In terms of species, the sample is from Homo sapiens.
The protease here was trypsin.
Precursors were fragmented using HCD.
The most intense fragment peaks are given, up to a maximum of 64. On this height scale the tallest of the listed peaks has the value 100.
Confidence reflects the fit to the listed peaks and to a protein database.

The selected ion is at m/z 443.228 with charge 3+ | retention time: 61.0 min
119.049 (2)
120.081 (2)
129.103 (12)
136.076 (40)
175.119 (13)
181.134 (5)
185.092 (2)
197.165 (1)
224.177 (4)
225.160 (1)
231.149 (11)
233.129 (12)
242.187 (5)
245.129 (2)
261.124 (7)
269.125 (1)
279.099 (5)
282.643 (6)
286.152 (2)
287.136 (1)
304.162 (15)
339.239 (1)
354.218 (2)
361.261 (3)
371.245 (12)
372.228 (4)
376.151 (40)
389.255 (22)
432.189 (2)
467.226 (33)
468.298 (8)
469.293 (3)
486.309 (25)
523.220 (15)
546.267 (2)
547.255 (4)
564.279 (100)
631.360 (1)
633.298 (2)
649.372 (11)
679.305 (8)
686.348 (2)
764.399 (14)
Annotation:
564.279 y4
376.151 internal PYD
136.076 imm(Y)
467.226 y3
486.309 b4
389.255 b3
523.220 internal FPYD
304.162 y2
764.399 b6
175.119 y1
371.245 b3-18
233.129 internal PY-28
649.372 b5
468.298 b4-18
679.305 y5
261.124 internal PY
282.643 y4^2
279.099 internal YD
242.187 b2
372.228 b3-17
224.177 b2-18
547.255 y4-17
361.261 a3
245.129 internal FP
120.081 imm(F)
286.152 y2-18
546.267 y4-18
631.360 b5-18
225.160 b2-17
287.136 y2-17
Peptide matches:
  KLFPYDPYER: very strong, 99%
Theoretical neutral mass: 1326.6608 Da; Matched intensity: 90%; Backbone bonds with an ion: 8 of 9; Protein's organism: Homo sapiens